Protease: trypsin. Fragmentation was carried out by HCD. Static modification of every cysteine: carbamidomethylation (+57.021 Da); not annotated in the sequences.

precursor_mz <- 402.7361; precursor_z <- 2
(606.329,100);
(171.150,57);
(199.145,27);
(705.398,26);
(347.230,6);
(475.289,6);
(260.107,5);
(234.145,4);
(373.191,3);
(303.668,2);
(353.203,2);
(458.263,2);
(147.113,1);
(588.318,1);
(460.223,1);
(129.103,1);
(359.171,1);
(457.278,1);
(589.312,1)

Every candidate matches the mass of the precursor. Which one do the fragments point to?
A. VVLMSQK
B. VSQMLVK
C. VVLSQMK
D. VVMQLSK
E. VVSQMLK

D (VVMQLSK). Match counts for b and y ions: 6 for A, 3 for B, 6 for C, 9 for D and 6 for E.

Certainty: 99%
Peak annotations: y1 = 147.113, y2 = 234.145, y3 = 347.230, y4 = 475.289, y5 = 606.329, y5^2 = 303.668, y6 = 705.398, y6^2 = 353.203, b2 = 199.145, y1-H2O = 129.103, y4-H2O = 457.278, y4-NH3 = 458.263, y5-H2O = 588.318, a2 = 171.150, int MQ = 260.107, int MQL = 373.191, int MQLS = 460.223